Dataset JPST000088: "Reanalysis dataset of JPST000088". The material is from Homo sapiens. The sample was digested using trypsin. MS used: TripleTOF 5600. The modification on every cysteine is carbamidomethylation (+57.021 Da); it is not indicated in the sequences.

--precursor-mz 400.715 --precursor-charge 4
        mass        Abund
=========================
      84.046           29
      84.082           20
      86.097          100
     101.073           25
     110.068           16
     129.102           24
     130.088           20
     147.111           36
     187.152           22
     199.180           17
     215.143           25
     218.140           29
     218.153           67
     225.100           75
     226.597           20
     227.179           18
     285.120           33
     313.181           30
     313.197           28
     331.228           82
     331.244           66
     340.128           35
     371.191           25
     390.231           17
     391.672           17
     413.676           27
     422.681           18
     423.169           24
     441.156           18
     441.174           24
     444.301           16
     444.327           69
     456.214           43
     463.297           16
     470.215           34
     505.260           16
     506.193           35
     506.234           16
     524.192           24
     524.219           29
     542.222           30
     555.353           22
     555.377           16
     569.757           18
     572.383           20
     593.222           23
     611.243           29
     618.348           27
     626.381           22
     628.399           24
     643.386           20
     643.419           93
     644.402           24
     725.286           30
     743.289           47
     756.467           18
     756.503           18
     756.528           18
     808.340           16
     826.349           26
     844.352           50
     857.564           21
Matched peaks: 84.046 -> Imm-Q-NH3 | 84.082 -> Imm-K-NH3 | 86.097 -> Imm-L/I | 101.073 -> Imm-Q | 129.102 -> y1-H2O | 130.088 -> y1-NH3 | 147.111 -> y1 | 199.180 -> int(LL-CO) | 218.153 -> y2 | 225.100 -> b2 | 227.179 -> int(LL) | 331.228 -> y3 | 340.128 -> b3 | 413.676 -> b8-H2O++ | 422.681 -> b8++ | 423.169 -> b4-H2O | 441.174 -> b4 | 444.327 -> y4 | 470.215 -> b9-H2O++ | 506.234 -> b10-NH3++ | 524.219 -> b5-H2O | 542.222 -> b5 | 555.353 -> y5-NH3 | 569.757 -> b11-H2O++ | 572.383 -> y5 | 611.243 -> b6-H2O | 626.381 -> y6-NH3 | 643.419 -> y6 | 725.286 -> b7-H2O | 743.289 -> b7 | 756.503 -> y7 | 826.349 -> b8-H2O | 844.352 -> b8 | 857.564 -> y8
Match: SHDTTSNTLAQLLAK
Estimated probability: 99%
Molecular formula: C67H114N20O25
Calculated mass: 1598.8264 Da
Bond coverage: 12 of 14
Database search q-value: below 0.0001
Protein's organism: Homo sapiens